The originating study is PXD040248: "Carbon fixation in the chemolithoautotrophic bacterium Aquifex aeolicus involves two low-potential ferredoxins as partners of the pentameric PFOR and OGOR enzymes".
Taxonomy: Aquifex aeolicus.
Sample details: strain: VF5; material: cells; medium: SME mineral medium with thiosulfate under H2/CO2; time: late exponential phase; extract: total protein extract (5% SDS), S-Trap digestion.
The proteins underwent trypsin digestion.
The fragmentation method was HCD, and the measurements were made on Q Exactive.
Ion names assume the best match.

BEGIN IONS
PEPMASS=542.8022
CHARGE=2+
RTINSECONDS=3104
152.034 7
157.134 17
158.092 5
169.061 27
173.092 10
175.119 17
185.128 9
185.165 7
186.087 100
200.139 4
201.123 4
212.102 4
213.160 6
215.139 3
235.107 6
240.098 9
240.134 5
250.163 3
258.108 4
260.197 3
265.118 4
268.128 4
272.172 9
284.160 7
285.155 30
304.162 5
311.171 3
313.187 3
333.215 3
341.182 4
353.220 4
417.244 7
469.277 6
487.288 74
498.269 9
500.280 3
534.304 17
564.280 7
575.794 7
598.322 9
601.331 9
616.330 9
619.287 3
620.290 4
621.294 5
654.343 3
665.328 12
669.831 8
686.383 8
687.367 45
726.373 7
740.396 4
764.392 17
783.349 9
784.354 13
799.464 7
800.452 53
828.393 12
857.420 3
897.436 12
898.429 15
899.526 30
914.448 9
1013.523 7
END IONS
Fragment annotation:
ion	m/z
y3	333.215
y5	487.288
y6	616.330
y7	687.367
y8	800.452
y9	899.526
b2	186.087
b3	285.155
b5	469.277
b6	598.322
b2-17	169.061
b3-17	268.128
a2	158.092
LA-28 internal	157.134
LA internal	185.128
VL-28 internal	185.165
VL internal	213.160
PGSV internal	341.182
Likeliest peptide: GQVLAQ(+0.98)PGSVK
Confidence: firm, 99%
Mods: deamidation on Q6
Cleavages seen: 6 of 10
Source protein: Elongation factor Tu (tufA, O66429)
Species: Aquifex aeolicus
Neutral mass: 1083.590 Da
Order not fixed by the main ion series: G1-Q2, P7-G8, S9-K11